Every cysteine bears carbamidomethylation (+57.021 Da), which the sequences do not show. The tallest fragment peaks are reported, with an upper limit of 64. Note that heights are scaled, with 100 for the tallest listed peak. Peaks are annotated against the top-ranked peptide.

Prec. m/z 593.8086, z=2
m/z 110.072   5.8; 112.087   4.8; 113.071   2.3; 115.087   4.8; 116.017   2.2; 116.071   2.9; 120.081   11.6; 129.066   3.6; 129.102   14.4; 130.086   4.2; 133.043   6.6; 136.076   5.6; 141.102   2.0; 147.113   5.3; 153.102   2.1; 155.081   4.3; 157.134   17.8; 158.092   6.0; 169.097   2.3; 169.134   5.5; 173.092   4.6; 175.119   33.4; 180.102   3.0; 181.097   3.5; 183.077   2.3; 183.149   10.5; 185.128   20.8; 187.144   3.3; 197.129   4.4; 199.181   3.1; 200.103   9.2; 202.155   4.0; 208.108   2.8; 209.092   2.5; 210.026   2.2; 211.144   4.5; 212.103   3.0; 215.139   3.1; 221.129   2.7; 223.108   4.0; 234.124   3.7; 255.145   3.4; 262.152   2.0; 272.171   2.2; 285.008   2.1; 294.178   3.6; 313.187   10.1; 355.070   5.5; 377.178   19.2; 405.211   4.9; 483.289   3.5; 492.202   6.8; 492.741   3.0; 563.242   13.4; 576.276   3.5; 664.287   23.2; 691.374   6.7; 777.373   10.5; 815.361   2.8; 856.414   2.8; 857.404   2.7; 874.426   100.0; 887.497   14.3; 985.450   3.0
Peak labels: 175.119: y1+; 377.178: y3+; 492.202: y4+; 563.242: y5+; 664.287: y6+; 777.373: y7+; 874.426: y8+; 185.128: b2+; 313.187: b3+; 158.092: y1-NH3+; 856.414: y8-H2O+; 857.404: y8-NH3+; 985.450: y9-NH3+; 492.741: y9-H2O++; 157.134: a2+; 155.081: internal-TA-H2O; 173.092: internal-TA; 183.149: internal-PL-CO; 187.144: internal-LT-CO; 197.129: internal-LT-H2O; 200.103: internal-AQ; 211.144: internal-PL; 215.139: internal-LT; 112.087: immonium R-NH3
Candidates:
* LAQPLTADSDR (99%)
Formula: C49H83N15O19; Calculated mass: 1185.5990 Da; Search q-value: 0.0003; Organism: Synechococcus elongatus

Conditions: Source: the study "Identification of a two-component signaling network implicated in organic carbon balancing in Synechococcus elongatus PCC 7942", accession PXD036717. The sample comes from Synechococcus elongatus PCC 7942 = FACHB-805. Conditions of this sample: strain: PCC 7942; material: cells; genotype: sucrose export strain (CscB-SPS); extract: streptavidin-enriched biotinylated proteins; comparison: RpaA-APEX2 bait versus parent strain without fusion. Cleaved with trypsin. Acquisition was done on Q Exactive. Note that fragments of known charge are reported as if singly charged.